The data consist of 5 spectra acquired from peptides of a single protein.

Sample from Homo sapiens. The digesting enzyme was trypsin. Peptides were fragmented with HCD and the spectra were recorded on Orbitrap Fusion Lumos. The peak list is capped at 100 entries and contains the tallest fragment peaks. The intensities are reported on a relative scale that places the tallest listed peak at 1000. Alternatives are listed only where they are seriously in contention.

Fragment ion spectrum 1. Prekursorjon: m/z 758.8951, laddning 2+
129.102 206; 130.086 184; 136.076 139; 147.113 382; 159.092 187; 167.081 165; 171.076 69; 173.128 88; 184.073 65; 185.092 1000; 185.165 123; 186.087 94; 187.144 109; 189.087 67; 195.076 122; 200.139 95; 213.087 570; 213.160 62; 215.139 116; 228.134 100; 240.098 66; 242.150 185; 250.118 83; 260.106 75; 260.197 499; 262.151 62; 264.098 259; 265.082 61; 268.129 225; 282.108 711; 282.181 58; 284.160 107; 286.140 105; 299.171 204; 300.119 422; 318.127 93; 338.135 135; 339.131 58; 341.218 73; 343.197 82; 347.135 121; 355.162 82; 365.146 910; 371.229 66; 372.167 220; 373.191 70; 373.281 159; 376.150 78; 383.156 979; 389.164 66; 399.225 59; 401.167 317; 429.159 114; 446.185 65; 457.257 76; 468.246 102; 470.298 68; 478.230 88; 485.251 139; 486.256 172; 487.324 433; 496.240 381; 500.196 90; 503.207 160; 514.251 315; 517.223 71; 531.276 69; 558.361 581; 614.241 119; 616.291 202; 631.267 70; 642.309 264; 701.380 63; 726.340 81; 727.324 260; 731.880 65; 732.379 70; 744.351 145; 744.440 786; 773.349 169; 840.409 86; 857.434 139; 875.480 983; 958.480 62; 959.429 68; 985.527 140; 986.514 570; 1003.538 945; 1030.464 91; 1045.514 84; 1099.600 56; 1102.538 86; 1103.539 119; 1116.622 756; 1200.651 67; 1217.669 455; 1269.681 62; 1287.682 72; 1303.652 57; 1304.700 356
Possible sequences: {"DPSTLQMWANILK": "near certain"}
Ion assignments: [(129.102, "y1-18"), (130.086, "y1-17"), (147.113, "y1"), (159.092, "imm W"), (171.076, "int ST-18"), (185.092, "a2"), (186.087, "int AN"), (187.144, "int TL-28"), (189.087, "int ST"), (195.076, "b2-18"), (200.139, "int NI-28"), (213.087, "b2"), (215.139, "int TL"), (228.134, "int NI"), (242.150, "int LQ"), (260.106, "int QM"), (260.197, "y2"), (268.129, "int PST-18"), (282.108, "b3-18"), (286.140, "int PST"), (299.171, "int ANI"), (300.119, "b3"), (318.127, "int MW"), (341.218, "int NIL"), (343.197, "int TLQ"), (372.167, "int WAN"), (373.191, "int LQM"), (373.281, "y3"), (383.156, "b4-18"), (389.164, "int MWA"), (399.225, "int PSTL"), (401.167, "b4"), (446.185, "int QMW"), (470.298, "y4-17"), (485.251, "int WANI"), (486.256, "a5"), (487.324, "y4"), (496.240, "b5-18"), (503.207, "int MWAN"), (514.251, "b5"), (517.223, "int QMWA"), (558.361, "y5"), (642.309, "b6"), (701.380, "y12^2+"), (744.440, "y6"), (773.349, "b7"), (875.480, "y7"), (959.429, "b8"), (986.514, "y8-17"), (1003.538, "y8"), (1030.464, "b9"), (1099.600, "y9-17"), (1116.622, "y9"), (1200.651, "y10-17"), (1217.669, "y10"), (1287.682, "y11-17"), (1304.700, "y11")]

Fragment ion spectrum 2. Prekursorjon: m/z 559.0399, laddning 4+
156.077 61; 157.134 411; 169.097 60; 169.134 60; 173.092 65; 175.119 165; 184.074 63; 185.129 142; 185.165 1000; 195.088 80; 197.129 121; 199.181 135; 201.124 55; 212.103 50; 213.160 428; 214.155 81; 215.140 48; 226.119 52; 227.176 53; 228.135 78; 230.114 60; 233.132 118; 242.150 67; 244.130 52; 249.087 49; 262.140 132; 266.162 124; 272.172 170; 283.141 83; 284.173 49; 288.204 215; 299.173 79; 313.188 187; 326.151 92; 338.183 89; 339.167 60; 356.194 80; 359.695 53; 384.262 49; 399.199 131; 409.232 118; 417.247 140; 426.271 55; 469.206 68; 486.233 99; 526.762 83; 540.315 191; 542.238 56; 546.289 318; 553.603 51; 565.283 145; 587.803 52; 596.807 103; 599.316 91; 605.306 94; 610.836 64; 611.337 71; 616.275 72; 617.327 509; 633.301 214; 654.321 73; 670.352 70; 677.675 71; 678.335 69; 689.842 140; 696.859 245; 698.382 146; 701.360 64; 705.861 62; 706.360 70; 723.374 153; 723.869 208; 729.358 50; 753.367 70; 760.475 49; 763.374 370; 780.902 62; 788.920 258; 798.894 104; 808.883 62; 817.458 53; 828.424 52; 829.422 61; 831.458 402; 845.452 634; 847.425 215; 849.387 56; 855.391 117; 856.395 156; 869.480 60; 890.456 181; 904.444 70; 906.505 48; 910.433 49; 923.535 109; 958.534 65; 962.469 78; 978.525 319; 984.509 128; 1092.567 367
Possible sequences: {"AIQINPAFADAHSNLASIHKD": "near certain"}
Ion assignments: [(157.134, "a2"), (185.129, "b2"), (244.130, "y2-18"), (262.140, "y2"), (283.141, "int NPA"), (299.173, "int NLA"), (313.188, "b3"), (338.183, "int SIH"), (356.194, "int QIN"), (399.199, "y3"), (426.271, "b4"), (540.315, "b5"), (565.283, "y16^3+"), (587.803, "y11-18^2+"), (596.807, "y11^2+"), (599.316, "y5"), (654.321, "y12^2+"), (670.352, "y6"), (689.842, "y13^2+"), (763.374, "y14^2+"), (798.894, "y15^2+"), (847.425, "y16^2+"), (904.444, "y17^2+"), (984.509, "y9")]

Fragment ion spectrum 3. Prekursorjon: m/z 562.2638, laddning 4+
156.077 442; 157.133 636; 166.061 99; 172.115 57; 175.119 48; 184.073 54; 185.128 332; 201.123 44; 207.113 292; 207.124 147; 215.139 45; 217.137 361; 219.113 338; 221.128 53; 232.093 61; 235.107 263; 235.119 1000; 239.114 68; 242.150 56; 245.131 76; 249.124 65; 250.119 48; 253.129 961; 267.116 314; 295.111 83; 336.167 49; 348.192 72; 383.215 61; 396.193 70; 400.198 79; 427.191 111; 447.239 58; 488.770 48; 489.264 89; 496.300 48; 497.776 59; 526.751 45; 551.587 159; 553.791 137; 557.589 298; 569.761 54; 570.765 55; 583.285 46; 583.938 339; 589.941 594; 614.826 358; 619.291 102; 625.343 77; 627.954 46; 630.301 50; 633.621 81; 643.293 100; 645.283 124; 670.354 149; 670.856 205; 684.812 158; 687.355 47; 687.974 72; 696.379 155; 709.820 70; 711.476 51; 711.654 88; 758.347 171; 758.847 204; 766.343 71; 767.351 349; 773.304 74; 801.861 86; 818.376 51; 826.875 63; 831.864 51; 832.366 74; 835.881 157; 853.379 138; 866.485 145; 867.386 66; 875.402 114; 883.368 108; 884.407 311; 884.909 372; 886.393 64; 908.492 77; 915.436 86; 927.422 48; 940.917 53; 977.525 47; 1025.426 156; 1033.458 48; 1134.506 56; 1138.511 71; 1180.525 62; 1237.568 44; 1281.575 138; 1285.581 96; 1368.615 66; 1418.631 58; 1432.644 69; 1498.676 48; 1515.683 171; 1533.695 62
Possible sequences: {"LAYMPHTFFIGDHANMFPH": "near certain"}
Ion assignments: [(156.077, "y1"), (157.133, "a2"), (185.128, "b2"), (207.113, "int AY-28"), (221.128, "int TF-28"), (235.107, "int AY"), (235.119, "y2-18"), (239.114, "int HT"), (249.124, "int TF"), (253.129, "y2"), (267.116, "int YM-28"), (295.111, "int YM"), (336.167, "int PHT"), (348.192, "b3"), (396.193, "int TFF"), (400.198, "y3"), (427.191, "y7^2+"), (557.589, "y14^3+"), (569.761, "y10^2+"), (589.941, "y15^3+"), (630.301, "int PHTFF"), (633.621, "y16^3+"), (643.293, "y11^2+"), (645.283, "y5"), (687.974, "y17^3+"), (711.654, "y18^3+"), (758.347, "y13-18^2+"), (758.847, "y13-18^2+ iso1"), (767.351, "y13^2+"), (826.875, "y14-18^2+"), (835.881, "y14^2+"), (853.379, "y7"), (875.402, "y15-18^2+"), (884.407, "y15^2+"), (884.909, "y15^2+ iso1"), (940.917, "y16-18^2+"), (1025.426, "y9"), (1138.511, "y10"), (1285.581, "y11"), (1432.644, "y12"), (1515.683, "y13-18"), (1533.695, "y13")]

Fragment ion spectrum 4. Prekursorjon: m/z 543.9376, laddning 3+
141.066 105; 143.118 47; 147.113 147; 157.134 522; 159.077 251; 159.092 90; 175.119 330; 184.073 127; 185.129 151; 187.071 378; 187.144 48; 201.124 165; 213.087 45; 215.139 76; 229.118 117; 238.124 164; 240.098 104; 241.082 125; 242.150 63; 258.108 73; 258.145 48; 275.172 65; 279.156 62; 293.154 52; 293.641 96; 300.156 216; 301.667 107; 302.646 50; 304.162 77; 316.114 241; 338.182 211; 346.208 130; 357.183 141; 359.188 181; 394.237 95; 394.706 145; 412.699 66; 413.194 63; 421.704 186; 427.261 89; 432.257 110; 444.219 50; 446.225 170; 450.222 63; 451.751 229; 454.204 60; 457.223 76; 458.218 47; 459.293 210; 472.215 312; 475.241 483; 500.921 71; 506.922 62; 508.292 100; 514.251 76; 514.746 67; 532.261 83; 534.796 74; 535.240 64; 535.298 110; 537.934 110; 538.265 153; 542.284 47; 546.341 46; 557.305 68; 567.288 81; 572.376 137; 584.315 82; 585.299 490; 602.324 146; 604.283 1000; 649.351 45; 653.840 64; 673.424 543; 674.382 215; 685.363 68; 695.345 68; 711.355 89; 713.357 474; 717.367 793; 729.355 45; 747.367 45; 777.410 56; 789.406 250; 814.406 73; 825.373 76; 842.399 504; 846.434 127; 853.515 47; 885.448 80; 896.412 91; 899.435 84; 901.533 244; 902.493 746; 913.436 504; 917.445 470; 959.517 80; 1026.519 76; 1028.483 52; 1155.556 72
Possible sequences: {"ERGQ(+0.98)LQEAIEHYR": "very likely"}
Ion assignments: [(157.134, "int AI-28"), (159.077, "int GQ(+0.98)-28"), (175.119, "y1"), (185.129, "int AI"), (187.071, "int GQ(+0.98)"), (238.124, "y3^2+"), (240.098, "int QE-18"), (242.150, "int LQ"), (258.108, "int QE"), (293.154, "b5^2+"), (293.641, "y4-18^2+"), (300.156, "int GQ(+0.98)L"), (302.646, "y4^2+"), (338.182, "y2"), (357.183, "b6^2+"), (359.188, "y5^2+"), (394.706, "y6^2+"), (412.699, "b7-18^2+"), (413.194, "b7-17^2+"), (421.704, "b7^2+"), (444.219, "a4"), (450.222, "y7-18^2+"), (454.204, "b4-18"), (457.223, "b8^2+"), (458.218, "y3-17"), (472.215, "b4"), (475.241, "y3"), (500.921, "y12^3+"), (514.251, "y8-18^2+"), (514.746, "y8-17^2+"), (537.934, "precursor-18^3+"), (538.265, "precursor-17^3+"), (557.305, "a5"), (567.288, "b5-18"), (585.299, "b5"), (604.283, "y4"), (685.363, "a6"), (695.345, "b6-18"), (713.357, "b6"), (717.367, "y5"), (814.406, "a7"), (825.373, "b7-17"), (842.399, "b7"), (885.448, "a8"), (896.412, "b8-17"), (899.435, "y7-18"), (913.436, "b8"), (917.445, "y7"), (1026.519, "b9"), (1028.483, "y8-17"), (1155.556, "b10")]

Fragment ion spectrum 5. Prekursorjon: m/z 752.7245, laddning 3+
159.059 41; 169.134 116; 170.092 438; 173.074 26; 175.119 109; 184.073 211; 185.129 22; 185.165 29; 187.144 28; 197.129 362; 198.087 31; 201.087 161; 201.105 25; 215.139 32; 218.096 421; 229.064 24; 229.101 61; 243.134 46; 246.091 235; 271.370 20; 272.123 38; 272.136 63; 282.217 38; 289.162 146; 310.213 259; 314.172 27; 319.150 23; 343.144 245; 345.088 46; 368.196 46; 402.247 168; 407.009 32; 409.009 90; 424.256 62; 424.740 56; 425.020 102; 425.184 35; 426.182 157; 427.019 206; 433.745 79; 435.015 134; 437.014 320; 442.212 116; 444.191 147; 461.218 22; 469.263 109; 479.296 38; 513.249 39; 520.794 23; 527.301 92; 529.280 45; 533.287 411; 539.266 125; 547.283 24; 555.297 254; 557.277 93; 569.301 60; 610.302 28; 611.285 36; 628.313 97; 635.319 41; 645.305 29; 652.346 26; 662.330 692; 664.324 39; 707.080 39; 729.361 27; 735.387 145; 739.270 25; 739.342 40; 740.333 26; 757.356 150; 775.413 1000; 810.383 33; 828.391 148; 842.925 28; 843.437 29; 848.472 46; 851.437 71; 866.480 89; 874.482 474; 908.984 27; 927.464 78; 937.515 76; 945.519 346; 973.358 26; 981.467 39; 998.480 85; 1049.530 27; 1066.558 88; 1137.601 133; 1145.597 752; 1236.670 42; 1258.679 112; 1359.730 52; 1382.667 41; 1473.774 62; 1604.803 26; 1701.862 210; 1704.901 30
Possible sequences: {"NMPVIPMNTIAEAVIEMINR": "near certain"}
Ion assignments: [(169.134, "int PV-28"), (175.119, "y1"), (185.129, "int IA"), (187.144, "int TI-28"), (197.129, "int PV"), (201.087, "int AE"), (201.105, "int MP-28"), (215.139, "int TI"), (218.096, "a2"), (229.064, "b2-17"), (229.101, "int MP"), (243.134, "int IE"), (246.091, "b2"), (272.123, "int AEA"), (272.136, "y2-17"), (289.162, "y2"), (310.213, "int PVI"), (314.172, "int IAE"), (343.144, "b3"), (402.247, "y3"), (425.184, "b4-17"), (442.212, "b4"), (444.191, "int PMNT"), (527.301, "a5"), (533.287, "y4"), (555.297, "b5"), (557.277, "int PMNTI"), (628.313, "int PMNTIA"), (635.319, "b6-17"), (645.305, "y5-17"), (652.346, "b6"), (662.330, "y5"), (775.413, "y6"), (842.925, "y15-17^2+"), (851.437, "y15^2+"), (874.482, "y7"), (945.519, "y8"), (998.480, "b9"), (1145.597, "y10"), (1258.679, "y11"), (1359.730, "y12"), (1473.774, "y13"), (1604.803, "y14"), (1701.862, "y15")]

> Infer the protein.
UDP-N-acetylglucosamine--peptide N-acetylglucosaminyltransferase 110 kDa subunit (OGT, O15294).

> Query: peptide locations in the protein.
ERGQLQEAIEHYR (101-113), AIQINPAFADAHSNLASIHKD (421-441), LAYMPHTFFIGDHANMFPH (696-714), NMPVIPMNTIAEAVIEMINR (773-792), DPSTLQMWANILK (854-866).

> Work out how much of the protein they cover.
The coverage comes to 86 of 1046 residues, or 8%.